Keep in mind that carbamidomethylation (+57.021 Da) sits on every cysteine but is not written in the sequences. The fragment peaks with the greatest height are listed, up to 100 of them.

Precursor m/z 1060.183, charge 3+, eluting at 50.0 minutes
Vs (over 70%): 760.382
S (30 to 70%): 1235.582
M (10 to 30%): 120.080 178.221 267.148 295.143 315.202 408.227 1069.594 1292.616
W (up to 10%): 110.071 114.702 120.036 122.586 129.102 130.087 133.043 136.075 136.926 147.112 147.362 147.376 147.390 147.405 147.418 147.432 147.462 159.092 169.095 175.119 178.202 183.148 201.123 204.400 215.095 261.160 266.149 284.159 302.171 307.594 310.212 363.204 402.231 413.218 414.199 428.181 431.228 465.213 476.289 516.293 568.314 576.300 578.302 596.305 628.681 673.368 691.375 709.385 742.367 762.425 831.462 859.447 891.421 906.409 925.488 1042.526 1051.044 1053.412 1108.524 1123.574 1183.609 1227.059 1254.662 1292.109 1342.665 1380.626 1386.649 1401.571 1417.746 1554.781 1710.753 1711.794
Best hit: FFLSTLPASGECQWHYANPLVPSSSSPAK
Match probability: 0.99
Other candidates: nothing close
PTMs: only the fixed ones
Elemental formula: C145H212N36O43S
Cleavages seen: 16 of 28
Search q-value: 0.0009
Precursor neutral mass: 3177.527 Da
Order not shown by the fragments: P7-W14, P19-L20, P22-S23, P27-A28
Peak labels: [(110.071, "immonium H"), (120.080, "immonium F"), (129.102, "y(1)-H2O"), (130.087, "y(1)-NH3"), (133.043, "immonium C(cam)"), (136.075, "immonium Y"), (147.112, "y(1)"), (159.092, "immonium W"), (169.095, "PA internal"), (201.123, "y(2)-NH3"), (261.160, "FL internal"), (266.149, "VPS-H2O internal"), (267.148, "a(2)"), (284.159, "VPS internal"), (295.143, "b(2)"), (302.171, "LST internal"), (310.212, "PLV internal"), (315.202, "y(3)"), (402.231, "y(4)"), (408.227, "b(3)"), (568.314, "a(5)"), (576.300, "y(6)"), (578.302, "b(5)-H2O"), (596.305, "b(5)"), (691.375, "b(6)-H2O"), (709.385, "b(6)"), (742.367, "y(8)-H2O"), (760.382, "y(8)"), (859.447, "y(9)"), (1069.594, "y(11)"), (1183.609, "y(12)"), (1227.059, "y(23)-NH3(2+)"), (1235.582, "y(23)(2+)"), (1254.662, "y(13)"), (1292.109, "y(24)(2+)"), (1292.616, "b(12)-H2O"), (1342.665, "y(25)(2+)"), (1380.626, "b(25)-NH3(2+)"), (1417.746, "y(14)"), (1554.781, "y(15)")]

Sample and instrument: Experimental condition: run type: standard; material: synthetic tryptic peptide pool. Data were collected with HCD fragmentation on Orbitrap Fusion ETD. Material: synthetic peptides.